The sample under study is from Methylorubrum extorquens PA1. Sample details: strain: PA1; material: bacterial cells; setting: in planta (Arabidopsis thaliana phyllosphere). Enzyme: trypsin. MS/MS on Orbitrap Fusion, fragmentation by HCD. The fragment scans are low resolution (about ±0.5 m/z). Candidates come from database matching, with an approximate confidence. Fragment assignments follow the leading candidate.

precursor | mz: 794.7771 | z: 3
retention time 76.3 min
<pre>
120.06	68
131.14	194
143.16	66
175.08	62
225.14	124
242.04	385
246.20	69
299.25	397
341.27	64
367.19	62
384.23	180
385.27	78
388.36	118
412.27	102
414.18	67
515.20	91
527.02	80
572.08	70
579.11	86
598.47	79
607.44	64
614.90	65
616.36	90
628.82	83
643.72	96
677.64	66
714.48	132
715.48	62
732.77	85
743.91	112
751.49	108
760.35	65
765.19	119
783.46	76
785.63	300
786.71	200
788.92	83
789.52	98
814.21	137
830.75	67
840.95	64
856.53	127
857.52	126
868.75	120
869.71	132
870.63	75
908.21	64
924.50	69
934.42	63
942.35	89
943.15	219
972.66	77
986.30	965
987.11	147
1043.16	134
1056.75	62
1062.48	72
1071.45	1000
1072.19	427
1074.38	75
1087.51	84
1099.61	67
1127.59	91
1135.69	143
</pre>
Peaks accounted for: 246.20 = y2 | 388.36 = y4 | 714.48 = y7 | 785.63 = y8 | 856.53 = y9 | 1056.75 = y11 | 1127.59 = y12 | 942.35 = y19^2 | 986.30 = y20^2 | 1071.45 = y22^2 | 242.04 = b2 | 412.27 = b4 | 972.66 = b9 | 1087.51 = b10 | 598.47 = y6-NH3 | 225.14 = b2-NH3 | 299.25 = b3 or y3-H2O | 628.82 = b12^2 or y19^3 | 788.92 = precursor-H2O^3 | 120.06 = immonium F | 715.48 = y7+i
Candidates:
* IQGISFGLRDPAAAEAAVQVAAVK | 99%
Modifications: none
Molecular formula: C106H176N30O32
Theoretical neutral mass: 2381.3067 Da
Precursor error: +1.2 ppm
Matched intensity: 50%
Cleavages seen: 12 of 23